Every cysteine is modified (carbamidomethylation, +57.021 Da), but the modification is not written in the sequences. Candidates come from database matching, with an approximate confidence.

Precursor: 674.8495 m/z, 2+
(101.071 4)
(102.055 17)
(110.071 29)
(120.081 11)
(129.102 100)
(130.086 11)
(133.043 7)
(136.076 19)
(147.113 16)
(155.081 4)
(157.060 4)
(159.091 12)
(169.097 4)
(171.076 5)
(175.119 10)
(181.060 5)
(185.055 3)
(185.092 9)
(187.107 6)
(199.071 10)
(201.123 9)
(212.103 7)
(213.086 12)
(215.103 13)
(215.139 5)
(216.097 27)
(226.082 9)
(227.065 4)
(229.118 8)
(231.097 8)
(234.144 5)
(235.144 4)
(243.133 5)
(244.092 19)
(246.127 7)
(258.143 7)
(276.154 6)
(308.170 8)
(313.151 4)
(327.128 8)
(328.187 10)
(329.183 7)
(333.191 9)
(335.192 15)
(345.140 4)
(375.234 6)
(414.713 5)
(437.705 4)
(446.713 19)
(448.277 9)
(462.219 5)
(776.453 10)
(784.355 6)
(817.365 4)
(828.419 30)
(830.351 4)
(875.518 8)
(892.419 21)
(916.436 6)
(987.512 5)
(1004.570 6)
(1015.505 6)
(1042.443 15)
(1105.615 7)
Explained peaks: 147.113 y1 +K, 234.144 y2 +S, 335.192 y3 +T, 448.277 y4 +I, 776.453 y7 +TNI, 875.518 y8 +V, 1105.615 y10 +TE, 244.092 b2 +NE, 345.140 b3 +T, 129.102 y1-18, 130.086 y1-17, 226.082 b2-18, 227.065 b2-17, 327.128 b3-18, 216.097 a2, 329.183 internal TNI, 102.055 imm. E
Rank 1: NETEVTNIITSK
Confidence: firm
Molecular formula: C56H97N15O23; Calculated mass: 1347.6882 Da; Precursor error: -2.8 ppm; Share of listed intensity explained: 40%; Organism: Homo sapiens; Measured neutral mass: 1347.684 Da; Order not fixed by the main ion series: N1-E2, T6-I8

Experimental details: Material from Homo sapiens was analysed. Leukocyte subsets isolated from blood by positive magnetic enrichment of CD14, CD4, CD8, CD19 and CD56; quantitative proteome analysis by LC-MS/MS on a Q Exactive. Sample details: clinical group: rheumatoid arthritis; material: CD14+ monocytes; treatment: tocilizumab; time: 4 months; method: LC-MS/MS Q Exactive. The method of fragmentation was HCD.